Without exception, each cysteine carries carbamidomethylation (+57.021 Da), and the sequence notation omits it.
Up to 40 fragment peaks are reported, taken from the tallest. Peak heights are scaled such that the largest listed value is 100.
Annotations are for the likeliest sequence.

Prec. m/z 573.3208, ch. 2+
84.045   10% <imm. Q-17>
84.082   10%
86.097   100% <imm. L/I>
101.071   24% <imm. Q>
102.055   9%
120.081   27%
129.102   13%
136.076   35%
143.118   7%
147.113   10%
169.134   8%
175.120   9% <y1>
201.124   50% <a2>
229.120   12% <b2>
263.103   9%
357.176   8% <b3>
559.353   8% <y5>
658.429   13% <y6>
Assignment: DLQMVTIGIR, near certain, 99%
Monoisotopic mass: 1144.6274 Da | Precursor error: -0.3 ppm | Intensity explained: 64% | Bond coverage: 5 of 9 | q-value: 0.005 | Protein match: Prohibitin (THAPSDRAFT_17349, B8BS69) | Residues: 75-84 | Order taken from the database: D1-L2, T6-I9

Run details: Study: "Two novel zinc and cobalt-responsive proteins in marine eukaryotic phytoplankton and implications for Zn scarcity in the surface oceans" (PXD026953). Sample conditions: organism: Thalassiosira pseudonana; strain: CCMP1335; material: whole cells; treatment: zinc added (no cobalt); time: log phase; medium: EDTA-buffered trace metal seawater medium. Proteins were digested with trypsin. Analysis was carried out on Q Exactive.